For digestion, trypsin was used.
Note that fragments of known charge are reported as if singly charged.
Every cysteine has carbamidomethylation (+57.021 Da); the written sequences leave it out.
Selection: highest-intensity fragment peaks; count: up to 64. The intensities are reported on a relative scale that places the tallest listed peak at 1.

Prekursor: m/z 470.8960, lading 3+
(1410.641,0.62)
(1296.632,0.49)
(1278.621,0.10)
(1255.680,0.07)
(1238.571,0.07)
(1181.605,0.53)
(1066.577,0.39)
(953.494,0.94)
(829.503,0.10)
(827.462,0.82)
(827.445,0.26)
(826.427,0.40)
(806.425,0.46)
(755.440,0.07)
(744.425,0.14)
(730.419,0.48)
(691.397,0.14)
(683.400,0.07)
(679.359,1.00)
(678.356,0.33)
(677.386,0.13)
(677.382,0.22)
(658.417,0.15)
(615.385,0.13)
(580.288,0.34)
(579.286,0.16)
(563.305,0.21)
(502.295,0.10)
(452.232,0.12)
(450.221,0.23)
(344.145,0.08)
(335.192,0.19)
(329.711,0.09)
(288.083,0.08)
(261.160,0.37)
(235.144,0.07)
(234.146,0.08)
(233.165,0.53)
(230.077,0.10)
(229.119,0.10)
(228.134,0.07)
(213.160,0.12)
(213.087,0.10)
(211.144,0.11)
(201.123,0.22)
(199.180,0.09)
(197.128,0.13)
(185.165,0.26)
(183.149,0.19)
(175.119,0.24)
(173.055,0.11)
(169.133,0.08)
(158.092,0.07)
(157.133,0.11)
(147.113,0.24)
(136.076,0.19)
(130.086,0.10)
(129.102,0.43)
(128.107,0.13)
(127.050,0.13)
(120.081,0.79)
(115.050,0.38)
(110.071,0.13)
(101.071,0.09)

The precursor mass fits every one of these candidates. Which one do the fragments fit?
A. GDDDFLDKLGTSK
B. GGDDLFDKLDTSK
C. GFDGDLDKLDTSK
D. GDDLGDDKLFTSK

The answer is GGDDLFDKLDTSK, option B.

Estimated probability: 0.99
Fragment matches: y1 147.113, y2 234.146, y3 335.192, y4 450.221, y5 563.305, y6 691.397, y7 806.425, y8 953.494, y9 1066.577, y10 1181.605, y11 1296.632, b2 115.050, b3 230.077, y1-H2O 129.102, y1-NH3 130.086, y11-H2O 1278.621, int. GDD 288.083, int. DDL 344.145, imm(F) 120.081